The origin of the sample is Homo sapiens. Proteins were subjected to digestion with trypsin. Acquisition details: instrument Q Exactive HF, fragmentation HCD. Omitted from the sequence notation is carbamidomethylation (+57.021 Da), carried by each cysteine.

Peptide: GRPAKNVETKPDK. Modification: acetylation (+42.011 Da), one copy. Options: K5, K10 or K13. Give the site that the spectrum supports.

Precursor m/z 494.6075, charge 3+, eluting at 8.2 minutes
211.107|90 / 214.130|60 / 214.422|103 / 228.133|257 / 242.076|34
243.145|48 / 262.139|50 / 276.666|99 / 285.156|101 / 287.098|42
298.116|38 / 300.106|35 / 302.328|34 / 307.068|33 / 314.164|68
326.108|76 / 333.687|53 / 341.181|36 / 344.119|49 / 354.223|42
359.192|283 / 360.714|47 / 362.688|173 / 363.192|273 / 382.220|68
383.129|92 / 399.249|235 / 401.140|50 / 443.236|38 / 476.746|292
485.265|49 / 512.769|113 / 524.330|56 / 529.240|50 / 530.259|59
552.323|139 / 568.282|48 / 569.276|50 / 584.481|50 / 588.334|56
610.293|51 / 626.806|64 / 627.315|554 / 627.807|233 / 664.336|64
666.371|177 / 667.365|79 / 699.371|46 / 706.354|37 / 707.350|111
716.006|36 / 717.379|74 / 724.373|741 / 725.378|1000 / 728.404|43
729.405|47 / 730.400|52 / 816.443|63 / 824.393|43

The modification sits at K5, so the peptide is GRPAK(ac)NVETKPDK. Ion(s) b5++ at 276.666, b5+ at 552.323 and b6+ at 666.371: match for K5, no match for K10. On the basis of y3+ at 359.192, b5+ at 552.323 and b6+ at 666.371, the site that fits is K5, not K13.

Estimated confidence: almost certain
What each peak is: 214.130 b2+, 262.139 y2+, 276.666 b5++, 333.687 b6++, 341.181 y3-H2O+, 354.223 a4+, 359.192 y3+, 382.220 b4+, 524.330 a5+, 552.323 b5+, 588.334 y5+, 666.371 b6+, 699.371 y6-H2O+, 717.379 y6+, 816.443 y7+